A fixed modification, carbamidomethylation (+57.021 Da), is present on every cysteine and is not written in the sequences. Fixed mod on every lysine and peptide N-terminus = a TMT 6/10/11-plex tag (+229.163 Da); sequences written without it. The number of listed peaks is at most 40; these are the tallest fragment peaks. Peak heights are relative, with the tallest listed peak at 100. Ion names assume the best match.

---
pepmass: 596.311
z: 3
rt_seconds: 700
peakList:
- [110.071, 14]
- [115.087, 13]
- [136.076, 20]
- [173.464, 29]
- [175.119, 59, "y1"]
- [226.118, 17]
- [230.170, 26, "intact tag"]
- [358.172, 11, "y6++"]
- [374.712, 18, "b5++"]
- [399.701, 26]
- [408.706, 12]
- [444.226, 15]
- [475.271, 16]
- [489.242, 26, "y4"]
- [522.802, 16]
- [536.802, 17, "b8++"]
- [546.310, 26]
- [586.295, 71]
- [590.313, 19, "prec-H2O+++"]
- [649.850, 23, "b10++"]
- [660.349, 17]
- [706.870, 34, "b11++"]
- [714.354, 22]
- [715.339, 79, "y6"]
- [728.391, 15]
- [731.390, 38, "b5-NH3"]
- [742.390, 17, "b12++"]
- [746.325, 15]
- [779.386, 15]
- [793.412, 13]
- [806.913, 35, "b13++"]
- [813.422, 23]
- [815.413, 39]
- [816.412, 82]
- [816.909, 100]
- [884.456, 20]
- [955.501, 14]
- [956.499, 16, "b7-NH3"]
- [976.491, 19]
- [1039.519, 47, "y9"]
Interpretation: STSSRPQVPENAER [high, 90%]
Formula: C70[13C]4H124N23[15N]O27 | Theoretical neutral mass: 1785.9172 Da | Intensity explained: 41% | Cleavages seen: 6 of 13 | Source protein: peptide-methionine (S)-S-oxide reductase (CTHT_0074160, G0SI17) | Order not fixed by the main ion series: S1-R5, P6-V8, P9-E10

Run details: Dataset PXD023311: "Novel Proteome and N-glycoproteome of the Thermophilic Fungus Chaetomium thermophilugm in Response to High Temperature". The sample was obtained from Thermochaetoides thermophila. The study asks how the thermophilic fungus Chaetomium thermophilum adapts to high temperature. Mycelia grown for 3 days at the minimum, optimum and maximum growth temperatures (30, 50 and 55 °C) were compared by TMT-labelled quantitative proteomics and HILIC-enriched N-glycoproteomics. Sample details: strain: CGMCC 3.17990; material: mycelium; medium: CCM medium; time: 3 days growth; temperature: 30, 50 and 55 °C mixed in one TMT set; fraction: 3. Digest: trypsin. The fragmentation method was HCD, and the measurements were made on Q Exactive Plus.